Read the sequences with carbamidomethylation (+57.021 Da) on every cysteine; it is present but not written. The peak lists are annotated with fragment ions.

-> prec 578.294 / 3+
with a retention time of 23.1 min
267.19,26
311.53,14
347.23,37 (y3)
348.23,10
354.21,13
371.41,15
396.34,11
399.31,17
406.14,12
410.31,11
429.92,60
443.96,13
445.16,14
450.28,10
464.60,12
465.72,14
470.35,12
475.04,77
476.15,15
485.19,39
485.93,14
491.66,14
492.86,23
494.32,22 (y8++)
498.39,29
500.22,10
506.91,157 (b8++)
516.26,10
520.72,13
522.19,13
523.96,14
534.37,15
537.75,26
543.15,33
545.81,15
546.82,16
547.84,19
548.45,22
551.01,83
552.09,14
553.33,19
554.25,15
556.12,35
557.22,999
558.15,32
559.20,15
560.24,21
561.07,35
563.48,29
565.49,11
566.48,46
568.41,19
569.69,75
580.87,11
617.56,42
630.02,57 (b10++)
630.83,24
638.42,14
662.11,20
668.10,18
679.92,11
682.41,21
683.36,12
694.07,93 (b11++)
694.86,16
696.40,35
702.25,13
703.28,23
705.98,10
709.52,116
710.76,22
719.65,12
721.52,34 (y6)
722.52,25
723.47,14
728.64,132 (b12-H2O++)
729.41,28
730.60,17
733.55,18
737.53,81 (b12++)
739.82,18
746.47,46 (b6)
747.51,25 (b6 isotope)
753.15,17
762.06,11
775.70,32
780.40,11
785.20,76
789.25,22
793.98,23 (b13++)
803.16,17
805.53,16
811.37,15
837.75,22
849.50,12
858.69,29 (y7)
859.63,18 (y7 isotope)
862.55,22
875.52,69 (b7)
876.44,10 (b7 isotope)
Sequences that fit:
1. RLEAM[Oxidation]EEHFVQSLK - 0.99
Elemental formula: C75H121N21O24S | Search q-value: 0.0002 | Organism: Trypanosoma brucei | Neutral mass: 1731.860 Da

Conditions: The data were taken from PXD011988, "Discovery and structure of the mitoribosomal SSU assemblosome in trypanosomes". The sample comes from Trypanosoma brucei brucei TREU927. The digesting enzyme was trypsin. The experiment used LTQ Orbitrap Elite as its mass spectrometer. Fragment tolerance: 0.5 m/z.